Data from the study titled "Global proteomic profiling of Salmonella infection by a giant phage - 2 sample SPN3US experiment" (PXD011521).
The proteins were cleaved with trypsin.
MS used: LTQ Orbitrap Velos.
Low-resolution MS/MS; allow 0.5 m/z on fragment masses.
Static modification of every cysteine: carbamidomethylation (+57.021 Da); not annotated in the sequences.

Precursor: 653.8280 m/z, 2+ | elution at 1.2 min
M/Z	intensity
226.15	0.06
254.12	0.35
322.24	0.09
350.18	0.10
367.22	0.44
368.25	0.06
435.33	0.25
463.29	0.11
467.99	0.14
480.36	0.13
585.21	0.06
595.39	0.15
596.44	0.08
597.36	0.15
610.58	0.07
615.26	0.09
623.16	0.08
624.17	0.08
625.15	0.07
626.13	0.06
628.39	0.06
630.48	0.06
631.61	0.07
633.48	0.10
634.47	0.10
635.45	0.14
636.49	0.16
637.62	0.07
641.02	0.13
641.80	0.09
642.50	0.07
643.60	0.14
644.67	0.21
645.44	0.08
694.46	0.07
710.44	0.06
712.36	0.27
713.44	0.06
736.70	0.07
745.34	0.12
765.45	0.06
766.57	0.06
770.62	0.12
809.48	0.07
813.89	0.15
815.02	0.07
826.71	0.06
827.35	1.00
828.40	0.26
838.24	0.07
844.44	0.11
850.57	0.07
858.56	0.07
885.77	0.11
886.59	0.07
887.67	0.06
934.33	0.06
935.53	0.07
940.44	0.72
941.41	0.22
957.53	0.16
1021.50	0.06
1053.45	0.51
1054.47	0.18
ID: (+26)-INLLDDSDFTK
Match confidence: leaning, 80%
Measured neutral mass: 1305.641 Da
Peak assignments:
- a2, 226.15
- b2, 254.12
- b3-NH3, 350.18
- b3, 367.22
- b3 isotope, 368.25
- b4-NH3, 463.29
- b4, 480.36
- b5, 595.39
- y5, 597.36
- precursor-H2O++, 644.67
- y6-H2O, 694.46
- b6, 710.44
- y6, 712.36
- y6 isotope, 713.44
- y7-H2O, 809.48
- y7, 827.35
- y7 isotope, 828.40
- y8, 940.44
- y8 isotope, 941.41
- y9, 1053.45
- y9 isotope, 1054.47